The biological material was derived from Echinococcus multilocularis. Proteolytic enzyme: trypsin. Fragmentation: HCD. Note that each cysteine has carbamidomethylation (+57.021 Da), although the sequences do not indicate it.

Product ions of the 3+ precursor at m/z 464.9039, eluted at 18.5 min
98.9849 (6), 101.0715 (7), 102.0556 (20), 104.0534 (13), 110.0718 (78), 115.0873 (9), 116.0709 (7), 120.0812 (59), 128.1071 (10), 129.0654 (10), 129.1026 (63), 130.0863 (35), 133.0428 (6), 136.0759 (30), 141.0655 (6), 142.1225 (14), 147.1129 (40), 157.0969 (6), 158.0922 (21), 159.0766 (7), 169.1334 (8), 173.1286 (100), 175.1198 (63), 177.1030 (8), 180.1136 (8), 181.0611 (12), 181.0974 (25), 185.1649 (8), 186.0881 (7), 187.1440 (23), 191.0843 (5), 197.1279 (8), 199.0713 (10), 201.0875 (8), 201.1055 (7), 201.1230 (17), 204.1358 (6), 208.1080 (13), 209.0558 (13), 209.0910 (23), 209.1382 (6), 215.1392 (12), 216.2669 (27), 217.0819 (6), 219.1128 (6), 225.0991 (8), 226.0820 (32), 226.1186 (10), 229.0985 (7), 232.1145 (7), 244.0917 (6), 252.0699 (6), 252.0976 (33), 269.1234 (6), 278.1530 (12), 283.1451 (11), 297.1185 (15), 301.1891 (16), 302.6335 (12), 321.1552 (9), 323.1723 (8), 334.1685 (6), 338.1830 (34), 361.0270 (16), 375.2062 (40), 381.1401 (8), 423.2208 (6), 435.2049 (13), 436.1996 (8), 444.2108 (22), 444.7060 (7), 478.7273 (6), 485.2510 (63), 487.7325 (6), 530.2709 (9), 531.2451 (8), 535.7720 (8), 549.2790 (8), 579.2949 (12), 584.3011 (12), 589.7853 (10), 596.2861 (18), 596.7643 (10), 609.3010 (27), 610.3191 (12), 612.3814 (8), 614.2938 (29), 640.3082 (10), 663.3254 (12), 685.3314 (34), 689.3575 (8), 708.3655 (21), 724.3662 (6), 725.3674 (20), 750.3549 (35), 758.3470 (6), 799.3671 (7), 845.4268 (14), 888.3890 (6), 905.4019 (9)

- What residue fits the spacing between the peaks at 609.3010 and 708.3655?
  It works out to 99.0645, which fits valine (V) (residue mass 99.0684).

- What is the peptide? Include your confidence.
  {"QPPPQHVSEAFR": "98%"}

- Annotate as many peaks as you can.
  a1: 101.0715
imm. E: 102.0556
imm. H: 110.0718
imm. F: 120.0812
y1-NH3: 158.0922
y1: 175.1198
b2-H2O: 208.1080
b2-NH3: 209.0910
b2: 226.1186
b3: 323.1723
b6-H2O++: 334.1685
y7++: 423.2208
y8-NH3++: 478.7273
b5-H2O: 530.2709
y9++: 535.7720
y10++: 584.3011
y5: 609.3010
y6: 708.3655
y7: 845.4268
Probably mixed in: SIMSSHSNLTCR, 3+, precursor 464.88. Ions: b2 201.1230, y3 436.1996, y4 549.2790, y5 663.3254, y6 750.3549